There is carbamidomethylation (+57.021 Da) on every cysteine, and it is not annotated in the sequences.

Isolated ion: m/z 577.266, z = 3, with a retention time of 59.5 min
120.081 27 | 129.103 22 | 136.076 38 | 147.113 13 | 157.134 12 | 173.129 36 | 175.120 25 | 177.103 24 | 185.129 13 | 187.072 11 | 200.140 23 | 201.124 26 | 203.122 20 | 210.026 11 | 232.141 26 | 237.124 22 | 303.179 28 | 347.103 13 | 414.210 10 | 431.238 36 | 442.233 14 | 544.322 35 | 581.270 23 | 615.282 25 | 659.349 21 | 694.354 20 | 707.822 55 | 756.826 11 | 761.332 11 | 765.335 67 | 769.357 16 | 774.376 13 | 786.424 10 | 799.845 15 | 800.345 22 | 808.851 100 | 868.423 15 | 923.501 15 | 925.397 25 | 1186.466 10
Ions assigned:
120.081 → imm. F
173.129 → a(2)
175.120 → y(1)
201.124 → b(2)
232.141 → y(2)
303.179 → y(3)
414.210 → y(4)-NH3
431.238 → y(4)
544.322 → y(5)
615.282 → y(11)++
659.349 → y(6)
707.822 → y(13)++
756.826 → y(14)-NH3++
765.335 → y(14)++
799.845 → y(15)-H2O++
800.345 → y(15)-NH3++
808.851 → y(15)++
1186.466 → b(11)
Sequence: LSDGQGFTQDDIQAGR plus a sodium ion in place of a proton (+21.982 Da), site not determined [90%]
From protein: Chondroitin sulfate proteoglycan 4 (CSPG4, Q6UVK1) | Protein positions: 841-856 | Organism: Homo sapiens | Measured neutral mass: 1728.776 Da

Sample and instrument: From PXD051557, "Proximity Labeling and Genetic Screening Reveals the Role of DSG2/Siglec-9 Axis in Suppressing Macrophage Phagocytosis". In terms of species, the sample is from Homo sapiens. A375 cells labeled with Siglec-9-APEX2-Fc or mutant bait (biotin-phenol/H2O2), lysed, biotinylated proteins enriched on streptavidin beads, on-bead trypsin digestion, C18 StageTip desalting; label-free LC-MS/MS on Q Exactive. Conditions of this sample: strain: A375 melanoma cell line; material: cells; extract: streptavidin enrichment of biotinylated proteins. enzyme=trypsin. Run on Q Exactive, fragmented with HCD.